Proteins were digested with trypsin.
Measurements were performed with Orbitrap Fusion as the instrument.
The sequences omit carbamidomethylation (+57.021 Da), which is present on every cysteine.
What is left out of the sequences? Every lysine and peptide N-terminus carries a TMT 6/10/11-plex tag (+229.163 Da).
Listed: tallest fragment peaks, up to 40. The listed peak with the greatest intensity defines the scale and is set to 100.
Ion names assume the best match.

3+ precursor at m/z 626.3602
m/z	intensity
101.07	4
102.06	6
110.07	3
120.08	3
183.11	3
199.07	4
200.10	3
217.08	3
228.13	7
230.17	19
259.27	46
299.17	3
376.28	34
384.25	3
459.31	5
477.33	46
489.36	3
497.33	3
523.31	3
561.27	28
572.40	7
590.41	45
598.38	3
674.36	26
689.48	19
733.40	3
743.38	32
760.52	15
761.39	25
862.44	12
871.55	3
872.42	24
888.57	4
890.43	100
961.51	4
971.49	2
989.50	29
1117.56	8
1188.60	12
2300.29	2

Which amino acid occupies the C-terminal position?
The residue is lysine (K).

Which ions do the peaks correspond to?
376.28 is y1+ +K; 477.33 is y2+ +T; 590.41 is y3+ +L; 689.48 is y4+ +V; 760.52 is y5+ +A; 888.57 is y6+ +Q; 561.27 is b3+ +DTD; 674.36 is b4+ +L; 761.39 is b5+ +S; 890.43 is b6+ +E; 989.50 is b7+ +V; 1117.56 is b8+ +Q; 1188.60 is b9+ +A; 459.31 is y2-H2O+; 572.40 is y3-H2O+; 871.55 is y6-NH3+; 743.38 is b5-H2O+; 872.42 is b6-H2O+; 971.49 is b7-H2O+; 733.40 is a5+; 862.44 is a6+; 961.51 is a7+; 199.07 is internal TD-H2O; 200.10 is internal QA; 217.08 is internal TD; 228.13 is internal VQ; 299.17 is internal VQA; 101.07 is imm Q; 102.06 is imm E; 230.17 is tag ion

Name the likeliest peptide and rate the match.
  DTDLSEVQAVLTK - secure

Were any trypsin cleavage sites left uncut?
None.

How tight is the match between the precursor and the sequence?
The computed m/z is 626.3592; the error is therefore +1.5 ppm.

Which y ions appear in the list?
y1, y2, y3, y4, y5 and y6.